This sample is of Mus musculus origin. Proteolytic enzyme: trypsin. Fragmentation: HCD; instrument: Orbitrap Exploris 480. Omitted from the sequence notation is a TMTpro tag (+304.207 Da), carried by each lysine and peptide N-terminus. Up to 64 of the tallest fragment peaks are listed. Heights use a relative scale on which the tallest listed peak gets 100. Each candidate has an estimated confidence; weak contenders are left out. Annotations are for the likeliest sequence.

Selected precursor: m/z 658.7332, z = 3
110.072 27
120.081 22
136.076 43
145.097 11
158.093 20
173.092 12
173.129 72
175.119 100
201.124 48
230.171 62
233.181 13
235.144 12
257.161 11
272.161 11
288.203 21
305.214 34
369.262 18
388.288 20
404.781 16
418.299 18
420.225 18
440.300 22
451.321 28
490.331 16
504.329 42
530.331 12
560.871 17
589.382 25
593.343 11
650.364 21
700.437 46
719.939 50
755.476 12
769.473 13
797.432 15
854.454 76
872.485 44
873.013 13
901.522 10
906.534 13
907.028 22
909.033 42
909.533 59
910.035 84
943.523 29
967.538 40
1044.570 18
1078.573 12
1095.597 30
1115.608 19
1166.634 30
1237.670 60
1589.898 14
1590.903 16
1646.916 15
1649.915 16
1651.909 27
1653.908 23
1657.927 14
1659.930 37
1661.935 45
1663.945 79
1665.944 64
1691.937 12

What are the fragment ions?
y1 +R	175.119
y5	593.343
y6 +G	650.364
y7 +F	797.432
y8 +G	854.454
y9 +L	967.538
y10 +Q	1095.597
y11 +A	1166.634
y12 +A	1237.670
b1²⁺ +K	369.262
b2²⁺ +A	404.781
b3²⁺ +A	440.300
b4²⁺ +Q	504.329
b5²⁺ +L	560.871
b6²⁺ +G	589.382
b9²⁺ +FGG	719.939
b10²⁺ +V	769.473
y1-NH3	158.093
y2-NH3	257.161
y3-NH3	420.225
y10-NH3	1078.573
immonium F	120.081
immonium Y	136.076
intact tag	305.214

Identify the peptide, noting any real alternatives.
KAAQLGFGGVYVR
Estimated probability: 0.99